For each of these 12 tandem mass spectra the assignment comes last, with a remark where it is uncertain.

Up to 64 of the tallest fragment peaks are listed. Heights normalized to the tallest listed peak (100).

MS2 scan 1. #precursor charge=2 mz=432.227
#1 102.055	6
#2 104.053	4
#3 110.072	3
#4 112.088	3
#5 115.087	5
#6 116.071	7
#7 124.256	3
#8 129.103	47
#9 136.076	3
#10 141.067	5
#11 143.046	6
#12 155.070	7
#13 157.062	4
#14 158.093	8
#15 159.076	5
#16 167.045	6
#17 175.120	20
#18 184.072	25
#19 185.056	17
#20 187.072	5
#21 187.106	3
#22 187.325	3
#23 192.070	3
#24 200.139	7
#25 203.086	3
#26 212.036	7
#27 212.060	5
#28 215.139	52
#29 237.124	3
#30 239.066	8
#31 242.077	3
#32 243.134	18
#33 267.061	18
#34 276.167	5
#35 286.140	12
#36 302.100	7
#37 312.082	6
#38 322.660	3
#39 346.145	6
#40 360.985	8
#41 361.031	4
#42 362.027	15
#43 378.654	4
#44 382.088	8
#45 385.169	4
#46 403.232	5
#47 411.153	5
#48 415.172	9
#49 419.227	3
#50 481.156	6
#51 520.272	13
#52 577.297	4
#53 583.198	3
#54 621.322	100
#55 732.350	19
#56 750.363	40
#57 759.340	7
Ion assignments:
621.322: y5
215.139: a2
750.363: y6
175.120: y1
732.350: y6-H2O
243.134: b2
520.272: y4
158.093: y1-NH3
102.055: Imm-E
276.167: y2
419.227: y3
112.088: Imm-R-NH3
Ranked matches:
* IETTE(me)TR	0.90
Protein: Large ribosomal subunit protein bL17 (rplQ, P20277)
Neutral mass: 862.439 Da

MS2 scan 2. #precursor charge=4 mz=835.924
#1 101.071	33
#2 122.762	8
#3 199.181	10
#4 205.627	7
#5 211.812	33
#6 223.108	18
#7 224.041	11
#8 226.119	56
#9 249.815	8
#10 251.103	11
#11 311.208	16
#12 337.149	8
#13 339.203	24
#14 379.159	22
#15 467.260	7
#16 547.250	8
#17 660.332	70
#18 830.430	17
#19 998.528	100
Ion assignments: none made
Ranked matches: unidentified
Neutral mass: 3339.667 Da

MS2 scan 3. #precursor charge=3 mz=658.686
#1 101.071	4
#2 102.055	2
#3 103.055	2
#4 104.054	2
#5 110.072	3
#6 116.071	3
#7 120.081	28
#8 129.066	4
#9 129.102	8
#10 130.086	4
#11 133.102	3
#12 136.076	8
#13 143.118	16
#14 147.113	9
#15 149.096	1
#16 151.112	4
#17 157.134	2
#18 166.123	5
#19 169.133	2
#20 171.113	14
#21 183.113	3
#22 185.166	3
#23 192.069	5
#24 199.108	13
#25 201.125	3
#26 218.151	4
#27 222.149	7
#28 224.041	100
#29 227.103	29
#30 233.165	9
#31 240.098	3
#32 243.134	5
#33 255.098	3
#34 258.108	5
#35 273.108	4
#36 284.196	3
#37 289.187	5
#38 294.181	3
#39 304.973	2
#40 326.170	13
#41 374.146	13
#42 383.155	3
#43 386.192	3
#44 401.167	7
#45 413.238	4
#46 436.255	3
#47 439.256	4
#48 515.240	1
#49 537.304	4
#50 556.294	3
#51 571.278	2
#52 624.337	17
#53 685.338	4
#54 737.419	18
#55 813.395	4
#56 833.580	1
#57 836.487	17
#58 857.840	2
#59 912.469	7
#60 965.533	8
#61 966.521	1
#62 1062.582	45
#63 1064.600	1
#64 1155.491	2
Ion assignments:
1062.582: y10
227.103: PE internal
120.081: Imm-F
737.419: y7
624.337: y6
836.487: y8
143.118: a2
171.113: b2
326.170: VPE internal
199.108: PE-CO internal
147.113: y1
129.102: y1-H2O
965.533: y9
912.469: b8
401.167: E(me)EQ internal
258.108: EQ internal
243.134: LE internal
289.187: y3
813.395: b7
413.238: b4
218.151: y2
685.338: b6
130.086: y1-NH3
273.108: EE(me) internal
439.256: PEVL internal
101.071: Imm-Q
537.304: y5
386.192: LEE(me) internal
383.155: E(me)EQ-H2O internal
255.098: EE(me)-H2O internal
240.098: EQ-H2O internal
556.294: b5
436.255: y4
284.196: b3
201.125: y2-NH3
102.055: Imm-E
Ranked matches:
* AVLEE(me)EQVPEVLSTFAAK	0.75
* AVLEEE(me)QVPEVLSTFAAK	0.10
* anything else	0.15
The site of the modification is ambiguous.
Protein: Glutamate--tRNA ligase (gltX, P22250)
Neutral mass: 1973.036 Da

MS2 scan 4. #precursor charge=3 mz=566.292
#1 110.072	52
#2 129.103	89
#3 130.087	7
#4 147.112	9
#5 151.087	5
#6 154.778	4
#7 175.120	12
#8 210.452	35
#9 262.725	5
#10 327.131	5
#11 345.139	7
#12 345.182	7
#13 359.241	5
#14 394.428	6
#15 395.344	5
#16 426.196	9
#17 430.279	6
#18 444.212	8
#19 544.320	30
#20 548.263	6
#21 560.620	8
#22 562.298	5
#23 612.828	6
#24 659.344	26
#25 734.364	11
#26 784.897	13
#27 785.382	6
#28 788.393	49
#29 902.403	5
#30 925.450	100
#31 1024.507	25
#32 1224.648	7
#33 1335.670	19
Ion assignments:
925.450: y8
110.072: Imm-H
788.393: y7
544.320: y5
659.344: y6
1024.507: y9
1335.670: y12-NH3
784.897: y14++
175.120: y1
734.364: y13++
560.620: precursor-NH3+++
444.212: N(deam)QTV internal
345.139: TN(deam)Q internal
345.182: b3
1224.648: y11
612.828: y11++
430.279: y4
359.241: y3
327.131: TN(deam)Q-H2O internal
562.298: y10++
Ranked matches:
* KTN(deam)QTVVHEDNAAIR	0.85
* KTNQ(deam)TVVHEDNAAIR	0.10
The site of the modification is ambiguous.
Protein: Large ribosomal subunit protein uL30 (rpmD, P19947)
Neutral mass: 1695.854 Da

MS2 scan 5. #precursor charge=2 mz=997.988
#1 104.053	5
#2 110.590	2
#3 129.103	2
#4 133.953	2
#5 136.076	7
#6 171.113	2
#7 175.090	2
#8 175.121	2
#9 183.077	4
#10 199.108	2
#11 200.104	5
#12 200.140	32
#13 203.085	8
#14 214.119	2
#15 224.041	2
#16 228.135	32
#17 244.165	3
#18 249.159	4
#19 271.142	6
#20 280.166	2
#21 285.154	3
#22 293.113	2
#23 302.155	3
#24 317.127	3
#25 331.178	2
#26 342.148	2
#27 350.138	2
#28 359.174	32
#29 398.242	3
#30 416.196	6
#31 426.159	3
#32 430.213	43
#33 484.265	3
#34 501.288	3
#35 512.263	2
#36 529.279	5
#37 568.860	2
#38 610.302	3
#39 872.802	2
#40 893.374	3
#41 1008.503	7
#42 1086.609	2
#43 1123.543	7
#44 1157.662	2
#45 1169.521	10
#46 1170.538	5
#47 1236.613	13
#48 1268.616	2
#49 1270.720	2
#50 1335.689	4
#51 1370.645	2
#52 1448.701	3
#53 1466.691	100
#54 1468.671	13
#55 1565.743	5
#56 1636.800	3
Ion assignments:
1466.691: y14
430.213: b4
359.174: b3
228.135: b2
200.140: a2
1169.521: y11
203.085: MA internal
136.076: Imm-Y
104.053: Imm-M
529.279: b5
1565.743: y15
501.288: a5
893.374: y9
302.155: MAV internal
1636.800: y16
610.302: y6
331.178: a3
175.121: y1
342.148: b3-NH3
175.090: MA-CO internal
199.108: PT internal
171.113: AV internal
Ranked matches:
* NIMAVPTVYLN(-nh3)GESFGSGR	0.70
* anything else	0.30
Neutral mass: 1993.961 Da

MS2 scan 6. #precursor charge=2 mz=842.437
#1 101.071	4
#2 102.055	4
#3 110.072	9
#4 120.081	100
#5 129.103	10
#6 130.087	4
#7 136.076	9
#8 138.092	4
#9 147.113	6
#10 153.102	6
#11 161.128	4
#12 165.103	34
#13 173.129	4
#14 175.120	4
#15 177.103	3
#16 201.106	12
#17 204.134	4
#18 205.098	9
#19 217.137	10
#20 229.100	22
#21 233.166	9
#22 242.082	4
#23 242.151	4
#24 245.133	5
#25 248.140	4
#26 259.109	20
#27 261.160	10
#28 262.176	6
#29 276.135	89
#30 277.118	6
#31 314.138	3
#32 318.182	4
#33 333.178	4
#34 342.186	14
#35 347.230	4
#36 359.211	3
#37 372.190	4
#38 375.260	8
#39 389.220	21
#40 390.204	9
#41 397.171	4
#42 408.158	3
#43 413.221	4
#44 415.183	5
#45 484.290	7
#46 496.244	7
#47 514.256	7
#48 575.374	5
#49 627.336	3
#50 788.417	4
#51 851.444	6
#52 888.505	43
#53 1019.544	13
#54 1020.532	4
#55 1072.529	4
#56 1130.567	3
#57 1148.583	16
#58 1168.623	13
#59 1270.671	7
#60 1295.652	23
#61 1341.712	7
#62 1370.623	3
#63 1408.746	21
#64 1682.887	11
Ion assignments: none made
Ranked matches: unknown
Neutral mass: 1682.859 Da

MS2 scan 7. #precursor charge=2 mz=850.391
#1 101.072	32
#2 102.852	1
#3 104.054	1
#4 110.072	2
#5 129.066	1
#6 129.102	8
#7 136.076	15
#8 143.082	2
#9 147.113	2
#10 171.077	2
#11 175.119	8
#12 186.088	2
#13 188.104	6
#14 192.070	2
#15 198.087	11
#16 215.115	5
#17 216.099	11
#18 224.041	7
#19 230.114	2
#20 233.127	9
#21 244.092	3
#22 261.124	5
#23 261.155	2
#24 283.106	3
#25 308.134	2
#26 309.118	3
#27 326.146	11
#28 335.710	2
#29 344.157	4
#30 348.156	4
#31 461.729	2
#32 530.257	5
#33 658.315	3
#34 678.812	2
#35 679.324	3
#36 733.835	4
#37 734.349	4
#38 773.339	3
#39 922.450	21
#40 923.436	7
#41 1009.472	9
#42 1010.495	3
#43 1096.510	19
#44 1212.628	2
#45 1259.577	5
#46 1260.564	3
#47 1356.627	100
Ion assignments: none made
Ranked matches: no peptide assigned
Neutral mass: 1698.767 Da

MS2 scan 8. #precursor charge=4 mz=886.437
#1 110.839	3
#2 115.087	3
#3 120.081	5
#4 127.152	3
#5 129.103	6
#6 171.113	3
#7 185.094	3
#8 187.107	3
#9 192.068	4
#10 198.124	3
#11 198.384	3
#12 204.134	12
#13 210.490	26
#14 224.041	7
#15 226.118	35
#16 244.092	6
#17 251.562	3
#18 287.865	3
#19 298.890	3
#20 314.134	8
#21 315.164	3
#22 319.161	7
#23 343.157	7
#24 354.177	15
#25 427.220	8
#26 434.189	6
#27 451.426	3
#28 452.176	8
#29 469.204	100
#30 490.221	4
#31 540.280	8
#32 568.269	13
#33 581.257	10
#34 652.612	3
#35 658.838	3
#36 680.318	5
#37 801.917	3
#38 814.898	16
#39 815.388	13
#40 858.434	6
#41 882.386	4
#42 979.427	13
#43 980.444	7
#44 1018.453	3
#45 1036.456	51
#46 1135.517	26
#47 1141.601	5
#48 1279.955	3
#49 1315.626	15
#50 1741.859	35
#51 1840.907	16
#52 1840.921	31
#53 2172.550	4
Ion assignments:
469.204: PQQD internal
1036.456: y10
1741.859: b16
226.118: PQ internal
1840.921: b17
1135.517: y11
814.898: b15++
354.177: PQQ internal
568.269: y11++
979.427: y9
204.134: y2
581.257: y5
427.220: PSEL internal
314.134: PSE internal
319.161: y3
244.092: QD internal
434.189: y4
129.103: y1-H2O
120.081: Imm-F
680.318: y6
1141.601: b11
490.221: y9++
882.386: y8
1018.453: y10-H2O
187.107: y2-NH3
185.094: PS internal
171.113: b2
198.124: PQ-CO internal
Ranked matches:
* AVVQIHHGGIEC[+71.0371]PSELVPQQDVVGPSDVFDN[+0.9840]GK	0.90
Protein: Probable NADH-dependent flavin oxidoreductase YqiG (yqiG, P54524)
Neutral mass: 3541.719 Da

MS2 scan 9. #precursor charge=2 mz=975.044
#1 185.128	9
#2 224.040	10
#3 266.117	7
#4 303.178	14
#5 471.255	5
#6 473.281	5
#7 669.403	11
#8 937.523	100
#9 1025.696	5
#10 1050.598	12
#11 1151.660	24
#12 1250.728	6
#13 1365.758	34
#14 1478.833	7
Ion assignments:
937.523: y10
1365.758: y14
1151.660: y12
303.178: y3
1050.598: y11
669.403: y7
185.128: b2
1478.833: y15
1250.728: y13
471.255: b5
473.281: y5
Ranked matches:
* LAGQTIDVTLPGNPVAVGGR(me)	0.85
* anything else	0.15
Protein: Phenylalanine--tRNA ligase alpha subunit (pheS, P17921)
Neutral mass: 1948.073 Da

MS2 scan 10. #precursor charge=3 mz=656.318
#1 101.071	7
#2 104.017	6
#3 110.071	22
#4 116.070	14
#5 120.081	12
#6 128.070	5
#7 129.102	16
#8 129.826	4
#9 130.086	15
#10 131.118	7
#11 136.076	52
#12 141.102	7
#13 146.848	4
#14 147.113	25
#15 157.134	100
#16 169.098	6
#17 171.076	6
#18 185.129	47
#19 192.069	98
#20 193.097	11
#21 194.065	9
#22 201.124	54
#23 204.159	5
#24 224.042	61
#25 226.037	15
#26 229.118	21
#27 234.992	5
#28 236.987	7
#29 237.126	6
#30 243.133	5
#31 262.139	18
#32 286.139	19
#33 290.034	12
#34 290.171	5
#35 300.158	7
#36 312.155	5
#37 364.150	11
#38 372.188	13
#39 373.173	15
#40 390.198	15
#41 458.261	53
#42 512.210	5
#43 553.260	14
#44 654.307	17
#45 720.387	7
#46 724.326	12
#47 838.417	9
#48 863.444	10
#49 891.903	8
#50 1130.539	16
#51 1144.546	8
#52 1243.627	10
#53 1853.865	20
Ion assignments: none made
Ranked matches: no peptide assigned
Neutral mass: 1965.932 Da

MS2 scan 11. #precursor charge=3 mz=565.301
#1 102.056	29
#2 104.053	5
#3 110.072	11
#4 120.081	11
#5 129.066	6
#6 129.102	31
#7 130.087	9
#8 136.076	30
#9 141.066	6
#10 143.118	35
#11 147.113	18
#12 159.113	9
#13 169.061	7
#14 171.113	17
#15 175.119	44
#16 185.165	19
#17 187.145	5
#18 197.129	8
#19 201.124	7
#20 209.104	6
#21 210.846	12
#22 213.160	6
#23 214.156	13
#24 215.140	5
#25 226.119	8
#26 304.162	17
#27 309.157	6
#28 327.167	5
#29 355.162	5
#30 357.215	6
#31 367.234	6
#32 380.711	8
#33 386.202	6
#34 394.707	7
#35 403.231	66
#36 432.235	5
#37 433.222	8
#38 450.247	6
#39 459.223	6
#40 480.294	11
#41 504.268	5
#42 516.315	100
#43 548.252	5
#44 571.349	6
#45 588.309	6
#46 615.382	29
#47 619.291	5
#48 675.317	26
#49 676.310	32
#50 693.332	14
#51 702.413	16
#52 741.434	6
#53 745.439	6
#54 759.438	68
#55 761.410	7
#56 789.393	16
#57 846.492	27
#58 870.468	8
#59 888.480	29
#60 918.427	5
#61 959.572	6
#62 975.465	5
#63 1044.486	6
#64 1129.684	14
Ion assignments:
516.315: y4
759.438: y7
403.231: y3
175.119: y1
143.118: GL-CO internal
676.310: b7-NH3
615.382: y5
102.056: Imm-E
888.480: y8
675.317: b7-H2O
185.165: VI-CO internal
304.162: y2
171.113: GL internal
789.393: b8-NH3
702.413: y6
693.332: b7
214.156: a2
110.072: Imm-H
870.468: y8-H2O
433.222: b4-NH3
394.707: b8-H2O++
357.215: GSVI internal
386.202: y3-NH3
129.066: AG internal
450.247: b4
209.104: AH internal
213.160: VI internal
459.223: b9-H2O++
918.427: b9-NH3
548.252: b5-NH3
619.291: b6-NH3
432.235: b4-H2O
Ranked matches:
* QIAHN(deam)AGLEGSVIVER	0.98
Protein: Chaperonin GroEL (groEL, P28598)
Neutral mass: 1692.881 Da

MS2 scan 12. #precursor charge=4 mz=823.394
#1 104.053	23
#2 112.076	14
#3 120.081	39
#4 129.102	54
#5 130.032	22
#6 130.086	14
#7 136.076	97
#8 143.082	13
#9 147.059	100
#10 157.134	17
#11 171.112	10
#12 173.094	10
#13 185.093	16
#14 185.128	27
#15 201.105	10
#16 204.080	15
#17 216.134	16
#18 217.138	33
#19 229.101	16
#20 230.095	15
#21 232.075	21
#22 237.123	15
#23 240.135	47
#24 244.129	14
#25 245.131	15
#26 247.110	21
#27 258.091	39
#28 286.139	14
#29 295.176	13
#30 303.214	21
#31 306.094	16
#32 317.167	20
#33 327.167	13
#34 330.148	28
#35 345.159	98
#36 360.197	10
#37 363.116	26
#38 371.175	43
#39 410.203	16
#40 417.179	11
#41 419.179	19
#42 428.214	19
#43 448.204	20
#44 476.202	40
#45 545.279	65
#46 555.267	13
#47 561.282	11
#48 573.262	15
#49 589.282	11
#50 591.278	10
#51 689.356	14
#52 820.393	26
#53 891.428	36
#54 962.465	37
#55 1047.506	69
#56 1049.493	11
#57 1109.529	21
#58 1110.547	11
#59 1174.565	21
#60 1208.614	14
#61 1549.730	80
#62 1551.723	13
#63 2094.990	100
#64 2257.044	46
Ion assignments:
345.159: b3
136.076: Imm-Y
1549.730: y13
1047.506: y18++
129.102: y1-H2O
2257.044: y19
476.202: b4
120.081: Imm-F
962.465: y8
891.428: y7
217.138: MI-CO internal
330.148: PMT internal
185.128: IA internal
363.116: GC[+71.0371]M internal
820.393: y6
104.053: Imm-M
232.075: GC[+71.0371] internal
1109.529: y9
303.214: y2
448.204: a4
317.167: a3
419.179: C[+71.0371]MI internal
157.134: IA-CO internal
306.094: C[+71.0371]M internal
216.134: SK internal
229.101: PM internal
204.080: GC[+71.0371]-CO internal
245.131: MI internal
1208.614: y10
244.129: AAT internal
689.356: y5
130.086: y1-NH3
143.082: AA internal
1551.723: y27-H2O++
555.267: y9++
417.179: PMTS internal
589.282: b5
201.105: PM-CO internal
171.112: b2
Ranked matches:
* IGC[+71.0371]MIAATTTYPMTSKPEDVFAAME[+14.0157]NERK	0.20
* IGC[+71.0371]MIAATTTYPMTSKPEDVFAAMENE[+14.0157]RK	0.20
* anything else	0.60
The site of the modification is ambiguous.
Neutral mass: 3289.547 Da

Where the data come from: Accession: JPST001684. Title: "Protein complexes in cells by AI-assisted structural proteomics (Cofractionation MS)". Origin (species): Bacillus subtilis subsp. subtilis str. 168. Proteins were cut into peptides with trypsin. Spectra from Q Exactive.